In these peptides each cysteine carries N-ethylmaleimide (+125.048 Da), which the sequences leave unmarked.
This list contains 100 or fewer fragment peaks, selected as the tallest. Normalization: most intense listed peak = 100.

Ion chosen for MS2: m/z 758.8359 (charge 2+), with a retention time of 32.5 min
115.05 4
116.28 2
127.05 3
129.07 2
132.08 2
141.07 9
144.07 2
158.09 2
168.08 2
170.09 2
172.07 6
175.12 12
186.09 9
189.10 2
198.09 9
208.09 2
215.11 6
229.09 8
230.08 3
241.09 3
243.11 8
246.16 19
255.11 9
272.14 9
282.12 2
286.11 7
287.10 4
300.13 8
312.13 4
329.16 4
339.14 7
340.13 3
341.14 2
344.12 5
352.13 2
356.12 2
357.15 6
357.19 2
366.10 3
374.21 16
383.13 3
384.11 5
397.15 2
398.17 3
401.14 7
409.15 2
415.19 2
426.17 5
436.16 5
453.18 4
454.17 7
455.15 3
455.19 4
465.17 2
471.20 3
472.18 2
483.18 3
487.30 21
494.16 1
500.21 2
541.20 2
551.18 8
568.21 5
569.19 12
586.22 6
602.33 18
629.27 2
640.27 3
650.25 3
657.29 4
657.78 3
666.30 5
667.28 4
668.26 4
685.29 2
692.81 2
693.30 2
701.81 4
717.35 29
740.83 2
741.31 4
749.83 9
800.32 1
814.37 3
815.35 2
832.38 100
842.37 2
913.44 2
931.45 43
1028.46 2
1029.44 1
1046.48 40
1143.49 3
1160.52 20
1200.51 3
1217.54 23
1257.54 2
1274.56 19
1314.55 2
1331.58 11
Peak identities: 175.12: y1; 246.16: y2; 1160.52: y12; 1217.54: y13; 1274.56: y14; 1331.58: y15; 666.30: y15^2; 186.09: b2; 243.11: b3; 300.13: b4; 357.15: b5; 1143.49: y12-NH3; 1200.51: y13-NH3; 1257.54: y14-NH3; 1314.55: y15-NH3; 657.29: y15-H2O^2; 657.78: y15-NH3^2; 168.08: b2-H2O; 282.12: b4-H2O; 339.14: b5-H2O; 340.13: b5-NH3; 158.09: a2; 215.11: a3; 272.14: a4; 329.16: a5; 749.83: precursor-H2O^2; 172.07: int(GGG); 229.09: int(GGGG)
Leading candidate: QGGGGAGGSEEQ[+0.9840]SAPAR - favoured

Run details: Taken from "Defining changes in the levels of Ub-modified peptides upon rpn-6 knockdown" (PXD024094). The sample comes from Caenorhabditis elegans. Sample conditions: material: whole worms; genotype: wild type; time: day 5 of adulthood; extract: diGly (K-ε-GG) peptide enrichment; treatment: vector RNAi (control). The peptides come from proteins digested with trypsin. Peptides were fragmented with HCD and the spectra were recorded on Q Exactive HF.